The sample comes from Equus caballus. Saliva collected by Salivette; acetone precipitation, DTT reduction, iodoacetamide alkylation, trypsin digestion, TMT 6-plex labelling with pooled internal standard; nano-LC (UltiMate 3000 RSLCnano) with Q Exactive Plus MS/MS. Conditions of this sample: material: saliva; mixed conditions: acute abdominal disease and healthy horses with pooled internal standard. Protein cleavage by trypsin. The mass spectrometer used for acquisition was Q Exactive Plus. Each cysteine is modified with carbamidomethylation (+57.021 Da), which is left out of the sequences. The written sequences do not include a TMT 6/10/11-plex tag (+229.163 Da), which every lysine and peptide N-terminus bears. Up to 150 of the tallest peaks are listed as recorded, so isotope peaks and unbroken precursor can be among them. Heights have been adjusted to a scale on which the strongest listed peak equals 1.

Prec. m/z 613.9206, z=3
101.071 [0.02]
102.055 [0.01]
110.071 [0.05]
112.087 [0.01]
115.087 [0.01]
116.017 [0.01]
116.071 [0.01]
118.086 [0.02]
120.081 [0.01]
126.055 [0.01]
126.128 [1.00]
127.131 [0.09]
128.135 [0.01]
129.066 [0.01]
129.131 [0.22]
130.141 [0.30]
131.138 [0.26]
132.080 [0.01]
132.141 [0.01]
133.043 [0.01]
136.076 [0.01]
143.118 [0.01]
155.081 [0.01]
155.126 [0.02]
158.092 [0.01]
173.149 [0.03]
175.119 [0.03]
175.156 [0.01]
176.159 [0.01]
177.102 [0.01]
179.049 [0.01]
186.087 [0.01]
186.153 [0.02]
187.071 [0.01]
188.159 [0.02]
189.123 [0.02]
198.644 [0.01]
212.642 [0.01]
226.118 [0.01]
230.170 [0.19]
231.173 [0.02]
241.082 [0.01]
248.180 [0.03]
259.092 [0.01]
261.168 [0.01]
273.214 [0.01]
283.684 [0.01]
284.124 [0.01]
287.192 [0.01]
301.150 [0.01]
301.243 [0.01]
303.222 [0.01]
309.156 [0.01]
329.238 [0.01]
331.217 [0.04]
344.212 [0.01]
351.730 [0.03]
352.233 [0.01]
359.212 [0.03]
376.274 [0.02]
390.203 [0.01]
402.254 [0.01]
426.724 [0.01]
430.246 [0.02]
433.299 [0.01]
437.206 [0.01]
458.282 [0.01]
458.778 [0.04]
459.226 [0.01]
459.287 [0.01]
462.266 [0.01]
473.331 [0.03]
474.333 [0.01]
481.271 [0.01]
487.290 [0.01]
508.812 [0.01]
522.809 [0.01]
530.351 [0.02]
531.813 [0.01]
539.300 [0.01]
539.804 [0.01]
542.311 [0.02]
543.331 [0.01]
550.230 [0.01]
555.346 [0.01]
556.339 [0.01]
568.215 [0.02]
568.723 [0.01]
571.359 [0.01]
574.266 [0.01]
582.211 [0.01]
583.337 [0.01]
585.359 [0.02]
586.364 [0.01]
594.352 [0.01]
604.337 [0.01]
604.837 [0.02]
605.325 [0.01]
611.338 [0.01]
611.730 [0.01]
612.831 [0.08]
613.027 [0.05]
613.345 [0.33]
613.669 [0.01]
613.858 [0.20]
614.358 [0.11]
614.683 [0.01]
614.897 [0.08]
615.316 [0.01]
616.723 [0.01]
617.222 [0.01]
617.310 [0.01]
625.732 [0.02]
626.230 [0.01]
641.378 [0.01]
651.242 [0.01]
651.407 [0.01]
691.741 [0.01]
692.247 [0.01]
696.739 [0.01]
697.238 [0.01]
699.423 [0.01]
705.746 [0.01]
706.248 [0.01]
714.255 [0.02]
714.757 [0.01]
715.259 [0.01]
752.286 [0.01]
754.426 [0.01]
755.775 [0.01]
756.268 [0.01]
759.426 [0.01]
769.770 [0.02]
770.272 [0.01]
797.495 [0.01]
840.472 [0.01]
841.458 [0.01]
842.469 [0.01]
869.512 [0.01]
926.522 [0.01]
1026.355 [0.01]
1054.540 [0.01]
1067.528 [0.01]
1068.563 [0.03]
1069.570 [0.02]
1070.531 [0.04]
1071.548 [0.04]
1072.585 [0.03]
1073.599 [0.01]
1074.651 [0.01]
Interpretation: CCSN(+0.98)GCGHSCQIAV [probable]
Chemical formula: C67[13C]4H115N22[15N]O26S4
Error: +1.6 ppm
Intensity explained: 52%
Cleavages seen: 10 of 13
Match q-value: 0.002
Species: Equus caballus
Neutral mass: 1838.740 Da
Annotation: 101.071 imm(Q), 110.071 imm(H), 118.086 y1, 126.128 reporter ion, 127.131 reporter ion, 128.135 reporter ion, 129.131 reporter ion, 130.141 reporter ion, 131.138 reporter ion, 132.141 reporter ion iso1, 133.043 imm(C(cam)), 189.123 y2, 230.170 cleaved tag, 231.173 cleaved tag iso1, 390.203 b1, 550.230 b2, 582.211 b8^2+, 616.723 b9-H2O^2+, 617.222 b9-H2O^2+ iso1, 625.732 b9^2+, 626.230 b9^2+ iso1, 696.739 b10-H2O^2+, 697.238 b10-NH3^2+, 705.746 b10^2+, 706.248 b10^2+ iso1, 752.286 b4, 769.770 b11^2+, 770.272 b11^2+ iso1, 1026.355 b7